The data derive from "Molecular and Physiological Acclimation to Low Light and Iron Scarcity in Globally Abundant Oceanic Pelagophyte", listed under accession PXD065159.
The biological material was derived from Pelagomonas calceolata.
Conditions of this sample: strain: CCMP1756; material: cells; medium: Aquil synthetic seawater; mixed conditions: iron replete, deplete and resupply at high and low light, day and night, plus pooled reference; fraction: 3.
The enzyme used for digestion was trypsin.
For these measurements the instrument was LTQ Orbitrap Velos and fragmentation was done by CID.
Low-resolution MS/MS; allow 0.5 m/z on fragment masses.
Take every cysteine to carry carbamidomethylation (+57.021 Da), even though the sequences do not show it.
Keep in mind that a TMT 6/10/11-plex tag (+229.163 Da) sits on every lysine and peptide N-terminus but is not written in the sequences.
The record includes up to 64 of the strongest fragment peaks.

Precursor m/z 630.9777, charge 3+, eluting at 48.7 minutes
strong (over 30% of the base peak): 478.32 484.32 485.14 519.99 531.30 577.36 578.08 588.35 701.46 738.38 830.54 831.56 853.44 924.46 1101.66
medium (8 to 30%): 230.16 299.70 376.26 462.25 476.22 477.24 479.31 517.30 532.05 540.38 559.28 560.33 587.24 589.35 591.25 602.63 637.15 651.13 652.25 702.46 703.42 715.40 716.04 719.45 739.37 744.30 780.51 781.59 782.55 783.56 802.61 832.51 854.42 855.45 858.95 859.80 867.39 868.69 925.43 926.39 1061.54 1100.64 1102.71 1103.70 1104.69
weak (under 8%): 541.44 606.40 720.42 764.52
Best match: GVMAIEHADFEGTER (0.99)
Formula: C78[13C]4H128N21[15N]O27S; Monoisotopic mass: 1889.9145 Da; Share of listed intensity explained: 62%; Bonds covered: 10 of 14; Protein match: CCT-beta (PECAL_2P28440, A0A8J2SFG9); Protein positions: 302-316; Organism: Pelagomonas calceolata; Precursor neutral mass: 1889.911 Da; Order not shown by the fragments: G1-M3, G12-E14
Explained peaks:
y4 462.25
b7^2+ 484.32
b3 517.30
b8^2+ 519.99
y9^2+ 531.30
a4 560.33
b9^2+ 577.36
b4 588.35
b4 isotope 589.35
y5 591.25
b10^2+ 651.13
y11^2+ 652.25
b5 701.46
b5 isotope 702.46
b11^2+ 715.40
y6 738.38
y6 isotope 739.37
b6 830.54
b6 isotope 831.56
y7 853.44
y7 isotope 854.42
b14^2+ 858.95
y8 924.46
y8 isotope 925.43
y9 1061.54